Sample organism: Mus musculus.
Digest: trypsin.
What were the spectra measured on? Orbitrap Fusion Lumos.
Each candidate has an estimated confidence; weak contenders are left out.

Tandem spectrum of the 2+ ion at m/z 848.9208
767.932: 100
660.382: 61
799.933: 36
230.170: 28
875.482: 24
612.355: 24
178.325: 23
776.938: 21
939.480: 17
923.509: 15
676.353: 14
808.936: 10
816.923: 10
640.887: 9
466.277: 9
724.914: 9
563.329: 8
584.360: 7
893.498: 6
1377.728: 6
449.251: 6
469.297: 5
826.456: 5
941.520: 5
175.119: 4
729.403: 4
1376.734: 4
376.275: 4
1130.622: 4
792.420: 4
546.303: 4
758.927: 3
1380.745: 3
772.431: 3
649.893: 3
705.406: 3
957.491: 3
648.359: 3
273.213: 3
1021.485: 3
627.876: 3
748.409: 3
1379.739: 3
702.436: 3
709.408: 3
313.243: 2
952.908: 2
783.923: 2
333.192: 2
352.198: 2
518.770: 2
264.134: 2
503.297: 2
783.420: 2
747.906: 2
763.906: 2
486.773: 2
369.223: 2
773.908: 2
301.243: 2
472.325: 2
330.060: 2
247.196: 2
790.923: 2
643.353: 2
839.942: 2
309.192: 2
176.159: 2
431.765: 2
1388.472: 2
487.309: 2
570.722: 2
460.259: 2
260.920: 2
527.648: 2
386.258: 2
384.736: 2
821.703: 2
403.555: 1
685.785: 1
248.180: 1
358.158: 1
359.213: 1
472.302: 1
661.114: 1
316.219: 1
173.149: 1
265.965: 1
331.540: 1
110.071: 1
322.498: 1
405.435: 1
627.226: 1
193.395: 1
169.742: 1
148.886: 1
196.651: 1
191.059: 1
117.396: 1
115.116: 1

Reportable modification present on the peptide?
Yes, the peptide has acetylation on the N-terminus, oxidation on M1, a TMT 6/10/11-plex tag on K3 and phosphorylation on S6.

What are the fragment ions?
175.119 y(1)+
369.223 y(3)+
466.277 y(4)+
563.329 y(5)+
660.382 y(6)+
1021.485 y(9)+
676.353 b(3)+
352.198 y(3)-NH3+
449.251 y(4)-NH3+
546.303 y(5)-NH3+
643.353 y(6)-NH3+
729.403 y(7)-H3PO4+
826.456 y(8)-H3PO4+
923.509 y(9)-H3PO4+
640.887 y(10)-H3PO4++
705.406 y(11)-H3PO4++
612.355 b(3)-CH4SO+
709.408 b(4)-CH4SO+
939.480 b(6)-H3PO4+
518.770 b(7)-H3PO4++
648.359 a(3)+
799.933 prec-H3PO4++
816.923 prec-CH4SO++
584.360 internal EK(+229.16)P
230.170 cleaved tag

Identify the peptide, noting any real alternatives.
(+42.01)-M(+15.99)EK(+229.16)PPS(+79.97)PPPPPR, probability 99%